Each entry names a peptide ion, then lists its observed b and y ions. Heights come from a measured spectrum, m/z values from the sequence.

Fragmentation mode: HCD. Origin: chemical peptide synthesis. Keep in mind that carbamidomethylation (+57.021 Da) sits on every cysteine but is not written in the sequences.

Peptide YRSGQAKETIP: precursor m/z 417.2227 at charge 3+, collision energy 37
  (116.0706 m/z, 100) y1
  (320.1717 m/z, 4) b2
  (460.7329 m/z, 8) b8^2
  (464.2252 m/z, 4) b4
  (511.2567 m/z, 4) b9^2
  (567.7988 m/z, 1) b10^2
  (592.2838 m/z, 12) b5
  (663.3209 m/z, 20) b6
  (791.4158 m/z, 10) b7
  (920.4584 m/z, 3) b8

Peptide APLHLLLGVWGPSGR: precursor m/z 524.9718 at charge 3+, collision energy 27
  (169.0972 m/z, 1) b2
  (175.1190 m/z, 2) y1
  (208.6162 m/z, 14) y4^2
  (232.1404 m/z, 2) y2
  (237.1270 m/z, 10) y5^2
  (319.1725 m/z, 6) y3
  (330.1666 m/z, 27) y6^2
  (408.2605 m/z, 4) b8^2
  (416.2252 m/z, 68) y4
  (419.2401 m/z, 3) b4
  (457.7947 m/z, 5) b9^2
  (473.2467 m/z, 100) y5
  (532.3242 m/z, 7) b5
  (550.8344 m/z, 6) b10^2
  (579.3452 m/z, 13) b11^2
  (645.4083 m/z, 10) b6
  (659.3260 m/z, 77) y6
  (758.4923 m/z, 10) b7
  (815.5138 m/z, 41) b8
  (914.5822 m/z, 61) b9
  (1100.6615 m/z, 3) b10
  (1157.6830 m/z, 2) b11

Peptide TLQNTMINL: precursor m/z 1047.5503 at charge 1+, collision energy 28
  (215.1390 m/z, 20) b2
  (246.1448 m/z, 20) y2
  (343.1976 m/z, 47) b3
  (359.2289 m/z, 17) y3
  (457.2405 m/z, 32) b4
  (558.2882 m/z, 100) b5
  (689.3287 m/z, 91) b6
  (802.4128 m/z, 33) b7
  (833.4186 m/z, 15) y7
  (916.4557 m/z, 11) b8

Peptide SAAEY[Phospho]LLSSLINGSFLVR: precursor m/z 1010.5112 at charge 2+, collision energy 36
  (159.0764 m/z, 14) b2
  (175.1190 m/z, 38) y1
  (230.1135 m/z, 13) b3
  (274.1874 m/z, 5) y2
  (359.1561 m/z, 13) b4
  (387.2714 m/z, 10) y3
  (534.3398 m/z, 11) y4
  (602.1858 m/z, 21) b5
  (621.3719 m/z, 10) y5
  (678.3933 m/z, 27) y6
  (715.2698 m/z, 16) b6
  (792.4363 m/z, 41) y7
  (905.5203 m/z, 47) y8
  (1018.6044 m/z, 30) y9
  (1105.6365 m/z, 43) y10
  (1192.6685 m/z, 100) y11
  (1305.7526 m/z, 50) y12
  (1418.8365 m/z, 22) y13

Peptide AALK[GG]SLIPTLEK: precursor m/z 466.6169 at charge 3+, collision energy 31
  (143.0815 m/z, 5) b2
  (147.1128 m/z, 4) y1
  (256.1656 m/z, 3) b3
  (276.1554 m/z, 6) y2
  (294.1736 m/z, 40) y5^2
  (349.7134 m/z, 2) b6^2
  (389.2395 m/z, 10) y3
  (490.2871 m/z, 12) y4
  (498.3035 m/z, 4) b4
  (571.8426 m/z, 2) y9^2
  (585.3355 m/z, 4) b5
  (587.3399 m/z, 100) y5
  (628.3846 m/z, 2) y10^2
  (698.4196 m/z, 34) b6
  (700.4240 m/z, 9) y6
  (811.5036 m/z, 4) b7
  (813.5081 m/z, 1) y7
  (900.5400 m/z, 3) y8

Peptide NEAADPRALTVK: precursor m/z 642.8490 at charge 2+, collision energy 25
  (147.1128 m/z, 15) y1
  (244.0928 m/z, 27) b2
  (246.1812 m/z, 6) y2
  (315.1299 m/z, 20) b3
  (347.2289 m/z, 4) y3
  (386.1670 m/z, 8) b4
  (392.7556 m/z, 15) y7^2
  (485.7876 m/z, 1) y9^2
  (501.1940 m/z, 66) b5
  (520.2620 m/z, 6) b10^2
  (521.3062 m/z, 24) y10^2
  (569.7962 m/z, 2) b11^2
  (585.8275 m/z, 6) y11^2
  (784.5040 m/z, 100) y7
  (899.5309 m/z, 7) y8
  (938.4690 m/z, 5) b9
  (970.5680 m/z, 14) y9
  (1039.5167 m/z, 9) b10
  (1041.6051 m/z, 22) y10
  (1138.5851 m/z, 11) b11

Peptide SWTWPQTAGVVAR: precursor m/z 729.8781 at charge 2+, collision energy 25
  (246.1561 m/z, 2) y2
  (274.1186 m/z, 14) b2
  (345.2245 m/z, 2) y3
  (375.1663 m/z, 21) b3
  (449.7589 m/z, 22) y9^2
  (501.3144 m/z, 4) y5
  (542.7985 m/z, 16) y10^2
  (561.2456 m/z, 4) b4
  (572.3515 m/z, 3) y6
  (593.3224 m/z, 2) y11^2
  (673.3992 m/z, 3) y7
  (801.4577 m/z, 3) y8
  (898.5105 m/z, 100) y9
  (1084.5898 m/z, 10) y10
  (1185.6375 m/z, 11) y11

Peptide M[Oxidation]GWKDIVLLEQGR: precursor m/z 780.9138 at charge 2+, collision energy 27
  (175.1190 m/z, 6) y1
  (205.0641 m/z, 7) b2
  (232.1404 m/z, 9) y2
  (360.1990 m/z, 27) y3
  (391.1435 m/z, 68) b3
  (489.2416 m/z, 35) y4
  (519.2384 m/z, 7) b4
  (585.8457 m/z, 19) y10^2
  (602.3256 m/z, 40) y5
  (634.2654 m/z, 22) b5
  (678.8853 m/z, 21) y11^2
  (707.3961 m/z, 7) y12^2
  (715.4097 m/z, 65) y6
  (747.3494 m/z, 24) b6
  (814.4781 m/z, 68) y7
  (846.4178 m/z, 22) b7
  (927.5622 m/z, 45) y8
  (959.5019 m/z, 13) b8
  (1042.5891 m/z, 100) y9
  (1072.5859 m/z, 14) b9
  (1170.6841 m/z, 50) y10
  (1201.6285 m/z, 10) b10

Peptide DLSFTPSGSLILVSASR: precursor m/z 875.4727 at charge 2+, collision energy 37
  (175.1190 m/z, 5) y1
  (229.1183 m/z, 16) b2
  (262.1510 m/z, 2) y2
  (316.1503 m/z, 12) b3
  (333.1881 m/z, 2) y3
  (420.2201 m/z, 13) y4
  (519.2885 m/z, 8) y5
  (564.2664 m/z, 3) b5
  (593.8431 m/z, 3) y12^2
  (632.3726 m/z, 14) y6
  (745.4567 m/z, 9) y7
  (858.5407 m/z, 5) y8
  (945.5728 m/z, 4) y9
  (1002.5942 m/z, 11) y10
  (1089.6262 m/z, 13) y11
  (1186.6790 m/z, 100) y12
  (1287.7267 m/z, 13) y13
  (1434.7952 m/z, 4) y14
  (1521.8271 m/z, 2) y15

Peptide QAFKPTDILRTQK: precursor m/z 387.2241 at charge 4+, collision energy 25
  (147.1128 m/z, 18) y1
  (323.2057 m/z, 9) y5^2
  (357.8767 m/z, 30) y9^3
  (376.2191 m/z, 2) y3
  (379.7478 m/z, 26) y6^2
  (400.5751 m/z, 16) y10^3
  (424.5751 m/z, 1) b11^3
  (437.2613 m/z, 18) y7^2
  (449.5979 m/z, 15) y11^3
  (467.2613 m/z, 14) b12^3
  (473.2769 m/z, 13) y12^3
  (487.7851 m/z, 46) y8^2
  (536.3115 m/z, 100) y9^2
  (600.3589 m/z, 7) y10^2
  (636.3589 m/z, 1) b11^2
  (645.4042 m/z, 8) y5
  (758.4883 m/z, 3) y6
  (873.5153 m/z, 5) y7
  (974.5629 m/z, 3) y8

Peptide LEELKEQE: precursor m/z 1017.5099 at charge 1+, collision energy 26
  (243.1339 m/z, 10) b2
  (372.1765 m/z, 22) b3
  (485.2606 m/z, 50) b4
  (533.2566 m/z, 39) y4
  (613.3555 m/z, 39) b5
  (646.3406 m/z, 27) y5
  (742.3981 m/z, 100) b6
  (775.3832 m/z, 26) y6
  (870.4567 m/z, 98) b7

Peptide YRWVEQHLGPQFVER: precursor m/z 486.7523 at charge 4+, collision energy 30
  (175.1190 m/z, 24) y1
  (202.1186 m/z, 5) y3^2
  (275.6528 m/z, 4) y4^2
  (304.1616 m/z, 50) y2
  (320.1717 m/z, 5) b2
  (390.5332 m/z, 3) b9^3
  (403.2299 m/z, 74) y3
  (500.2434 m/z, 32) b7^2
  (506.2510 m/z, 7) b3
  (550.2984 m/z, 78) y4
  (556.7855 m/z, 18) b8^2
  (585.2961 m/z, 100) b9^2
  (605.3195 m/z, 8) b4
  (633.8226 m/z, 10) b10^2
  (678.3569 m/z, 3) y5
  (697.8518 m/z, 35) b11^2
  (734.3621 m/z, 6) b5
  (771.3860 m/z, 5) b12^2
  (862.4206 m/z, 11) b6
  (999.4796 m/z, 9) b7
  (1112.5636 m/z, 6) b8
  (1169.5851 m/z, 2) b9